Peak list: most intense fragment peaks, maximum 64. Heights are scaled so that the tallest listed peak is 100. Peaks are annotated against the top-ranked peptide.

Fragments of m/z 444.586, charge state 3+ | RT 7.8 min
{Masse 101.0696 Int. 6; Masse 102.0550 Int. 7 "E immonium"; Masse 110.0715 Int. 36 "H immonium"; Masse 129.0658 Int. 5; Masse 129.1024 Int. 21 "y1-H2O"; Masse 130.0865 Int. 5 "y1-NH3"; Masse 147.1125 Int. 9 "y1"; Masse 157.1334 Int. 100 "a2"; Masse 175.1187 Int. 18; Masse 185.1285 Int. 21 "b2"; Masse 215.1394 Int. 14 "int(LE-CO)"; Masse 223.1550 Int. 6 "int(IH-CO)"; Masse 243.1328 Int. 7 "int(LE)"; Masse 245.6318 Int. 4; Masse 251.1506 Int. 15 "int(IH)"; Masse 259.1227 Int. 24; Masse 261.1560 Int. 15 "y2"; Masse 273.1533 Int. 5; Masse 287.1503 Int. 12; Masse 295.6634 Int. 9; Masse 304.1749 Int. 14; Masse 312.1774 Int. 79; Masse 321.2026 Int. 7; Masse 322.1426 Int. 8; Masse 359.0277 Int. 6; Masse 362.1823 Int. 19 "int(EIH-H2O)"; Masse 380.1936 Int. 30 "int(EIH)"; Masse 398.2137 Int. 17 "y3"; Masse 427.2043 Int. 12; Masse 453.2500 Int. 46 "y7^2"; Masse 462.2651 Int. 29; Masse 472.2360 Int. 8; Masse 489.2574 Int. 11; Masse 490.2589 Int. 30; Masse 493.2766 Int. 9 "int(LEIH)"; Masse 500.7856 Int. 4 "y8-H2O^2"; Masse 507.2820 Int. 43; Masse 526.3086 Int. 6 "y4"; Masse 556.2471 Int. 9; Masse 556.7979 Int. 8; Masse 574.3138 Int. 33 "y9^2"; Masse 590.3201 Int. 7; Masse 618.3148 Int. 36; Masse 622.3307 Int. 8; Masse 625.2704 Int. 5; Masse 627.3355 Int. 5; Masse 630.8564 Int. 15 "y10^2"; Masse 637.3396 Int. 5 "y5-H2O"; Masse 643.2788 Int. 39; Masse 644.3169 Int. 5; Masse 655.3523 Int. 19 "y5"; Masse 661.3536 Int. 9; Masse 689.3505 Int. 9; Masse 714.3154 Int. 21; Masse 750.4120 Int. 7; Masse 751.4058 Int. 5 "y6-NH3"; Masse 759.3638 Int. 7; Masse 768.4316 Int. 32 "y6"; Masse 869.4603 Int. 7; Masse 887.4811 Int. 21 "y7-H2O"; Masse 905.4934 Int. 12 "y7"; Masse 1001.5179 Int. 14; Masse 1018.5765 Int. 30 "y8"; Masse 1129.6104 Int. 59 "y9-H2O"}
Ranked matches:
#1 ALEIHLEKHNK	confident
Modifications: none; Elemental formula: C59H98N18O17; Calculated monoisotopic mass: 1330.7357 Da; Intensity explained: 54%; Bond coverage: 10 of 10; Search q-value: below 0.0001; Protein: Nuclear movement protein nudC (SMACR_05775, A0A8S8ZL94); Location: 101-111; Residues the ladder does not order: none

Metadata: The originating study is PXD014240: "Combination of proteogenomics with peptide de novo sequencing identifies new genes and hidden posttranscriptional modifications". Sample species: Sordaria macrospora. Sample details: strain: R19027 (wild type); genotype: wild type; genome: PRJNA391581; material: mycelium; time: 7 days; medium: BMM liquid medium; method: trypsin digestion, pH 8. Digested with trypsin.